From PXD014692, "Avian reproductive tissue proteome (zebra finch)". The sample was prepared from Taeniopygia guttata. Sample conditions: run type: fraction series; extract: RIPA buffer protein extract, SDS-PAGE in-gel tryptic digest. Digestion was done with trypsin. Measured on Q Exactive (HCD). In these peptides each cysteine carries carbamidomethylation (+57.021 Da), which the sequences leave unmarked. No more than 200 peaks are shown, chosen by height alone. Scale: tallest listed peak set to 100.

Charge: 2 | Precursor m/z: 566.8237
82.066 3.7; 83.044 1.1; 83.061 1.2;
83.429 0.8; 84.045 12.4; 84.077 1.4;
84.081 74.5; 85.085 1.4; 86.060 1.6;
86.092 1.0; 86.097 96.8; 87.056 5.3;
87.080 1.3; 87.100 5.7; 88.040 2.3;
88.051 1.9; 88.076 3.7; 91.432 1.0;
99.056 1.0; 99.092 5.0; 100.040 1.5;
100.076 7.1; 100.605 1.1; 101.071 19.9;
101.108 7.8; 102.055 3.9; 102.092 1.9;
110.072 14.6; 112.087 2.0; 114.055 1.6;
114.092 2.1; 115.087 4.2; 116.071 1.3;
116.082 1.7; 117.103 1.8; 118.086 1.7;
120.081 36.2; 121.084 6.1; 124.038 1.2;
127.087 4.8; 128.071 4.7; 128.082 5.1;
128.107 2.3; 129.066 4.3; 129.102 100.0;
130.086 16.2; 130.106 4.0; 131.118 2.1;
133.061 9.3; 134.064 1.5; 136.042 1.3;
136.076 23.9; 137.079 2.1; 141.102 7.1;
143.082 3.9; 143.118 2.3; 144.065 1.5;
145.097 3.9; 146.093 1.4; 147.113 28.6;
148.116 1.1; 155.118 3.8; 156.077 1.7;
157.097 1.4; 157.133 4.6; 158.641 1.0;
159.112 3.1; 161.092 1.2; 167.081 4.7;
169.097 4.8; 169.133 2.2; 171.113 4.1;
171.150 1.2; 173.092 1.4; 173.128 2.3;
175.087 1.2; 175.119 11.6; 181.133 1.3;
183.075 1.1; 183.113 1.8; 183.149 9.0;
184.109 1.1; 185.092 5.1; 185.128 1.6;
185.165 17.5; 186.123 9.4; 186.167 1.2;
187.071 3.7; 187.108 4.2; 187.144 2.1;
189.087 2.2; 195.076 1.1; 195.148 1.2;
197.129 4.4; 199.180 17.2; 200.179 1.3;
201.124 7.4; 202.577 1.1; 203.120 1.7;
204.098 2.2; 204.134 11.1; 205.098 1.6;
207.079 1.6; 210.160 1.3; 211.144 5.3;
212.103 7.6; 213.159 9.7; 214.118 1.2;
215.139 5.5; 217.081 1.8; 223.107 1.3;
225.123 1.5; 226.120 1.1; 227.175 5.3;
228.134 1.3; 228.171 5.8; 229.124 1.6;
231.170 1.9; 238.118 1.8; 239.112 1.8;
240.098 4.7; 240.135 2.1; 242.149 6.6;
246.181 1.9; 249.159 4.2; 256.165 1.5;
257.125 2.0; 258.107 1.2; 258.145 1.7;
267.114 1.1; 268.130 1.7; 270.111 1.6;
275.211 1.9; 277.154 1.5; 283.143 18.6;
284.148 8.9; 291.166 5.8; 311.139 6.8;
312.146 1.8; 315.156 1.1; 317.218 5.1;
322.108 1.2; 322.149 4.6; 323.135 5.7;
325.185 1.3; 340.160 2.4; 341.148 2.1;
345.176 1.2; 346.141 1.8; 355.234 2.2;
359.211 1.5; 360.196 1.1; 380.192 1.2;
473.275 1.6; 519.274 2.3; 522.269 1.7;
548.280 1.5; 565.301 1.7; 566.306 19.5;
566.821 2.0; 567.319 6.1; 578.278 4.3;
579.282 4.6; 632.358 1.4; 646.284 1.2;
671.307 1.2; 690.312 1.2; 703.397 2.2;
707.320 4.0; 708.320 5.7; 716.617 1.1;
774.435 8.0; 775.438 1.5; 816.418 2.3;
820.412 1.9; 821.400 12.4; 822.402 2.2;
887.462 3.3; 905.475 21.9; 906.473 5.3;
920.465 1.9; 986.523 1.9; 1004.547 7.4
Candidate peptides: {"KVMAALSN[Deamidated]AVK": "95%"}
Modified residues: deamidation on N8; Formula: C49H89N13O15S; Calculated monoisotopic mass: 1131.6322 Da; Error: +0.6 ppm; Share of listed intensity explained: 40%; Cleavages seen: 9 of 10; Neutral mass: 1131.633 Da; Order not fixed by the main ion series: S7-N8
Fragment ions:
immonium K-17: 84.081
immonium K-17 isotope: 85.085
immonium L/I: 86.097
immonium L/I isotope: 87.100
a1: 101.108
y1-18: 129.102
y1-17: 130.086
y1-18 isotope: 130.106
y1: 147.113
y1 isotope: 148.116
b2-18: 210.160
b2-17: 211.144
b2: 228.171
y2: 246.181
internal AAL: 256.165
y3: 317.218
b3: 359.211
y5: 519.274
parent(2+): 566.821
y6: 632.358
y7: 703.397
y8: 774.435
y8 isotope: 775.438
b8: 816.418
b9: 887.462
y9: 905.475
y9 isotope: 906.473
b10: 986.523
y10: 1004.547